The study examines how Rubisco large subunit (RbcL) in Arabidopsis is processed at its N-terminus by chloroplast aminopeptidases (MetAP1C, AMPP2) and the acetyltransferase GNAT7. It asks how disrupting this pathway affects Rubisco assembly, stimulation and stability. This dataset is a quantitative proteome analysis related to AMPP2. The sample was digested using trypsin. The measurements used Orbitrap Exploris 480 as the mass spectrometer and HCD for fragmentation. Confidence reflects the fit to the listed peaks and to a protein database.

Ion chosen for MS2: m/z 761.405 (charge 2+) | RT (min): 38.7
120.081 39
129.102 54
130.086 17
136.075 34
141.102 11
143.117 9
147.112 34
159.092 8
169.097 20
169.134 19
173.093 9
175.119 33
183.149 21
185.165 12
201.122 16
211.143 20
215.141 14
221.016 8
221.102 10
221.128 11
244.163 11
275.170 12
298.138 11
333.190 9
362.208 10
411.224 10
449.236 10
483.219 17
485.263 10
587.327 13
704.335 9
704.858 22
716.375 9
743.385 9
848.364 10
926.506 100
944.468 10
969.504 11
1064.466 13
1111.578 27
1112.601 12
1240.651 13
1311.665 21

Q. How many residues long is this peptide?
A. Number of residues: 15.

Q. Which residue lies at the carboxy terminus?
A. Arginine (R).

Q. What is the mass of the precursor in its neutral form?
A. With 1.00728 as the proton mass, (m/z − 1.00728) × 2 = 1520.795 Da.

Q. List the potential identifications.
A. LPAEGQPLEGLQGGR
Certainty: 0.99

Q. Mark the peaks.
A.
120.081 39 n/a
129.102 54 n/a
130.086 17 n/a
136.075 34 n/a
141.102 11 n/a
143.117 9 n/a
147.112 34 n/a
159.092 8 n/a
169.097 20 n/a
169.134 19 n/a
173.093 9 n/a
175.119 33 y1
183.149 21 a2
185.165 12 n/a
201.122 16 n/a
211.143 20 b2
215.141 14 n/a
221.016 8 n/a
221.102 10 n/a
221.128 11 n/a
244.163 11 n/a
275.170 12 n/a
298.138 11 int(PAE)
333.190 9 n/a
362.208 10 n/a
411.224 10 b4
449.236 10 n/a
483.219 17 int(PAEGQ)
485.263 10 n/a
587.327 13 y6
704.335 9 n/a
704.858 22 y14++
716.375 9 y7
743.385 9 n/a
848.364 10 n/a
926.506 100 y9
944.468 10 n/a
969.504 11 n/a
1064.466 13 n/a
1111.578 27 y11
1112.601 12 n/a
1240.651 13 y12
1311.665 21 y13

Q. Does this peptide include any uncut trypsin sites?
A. No.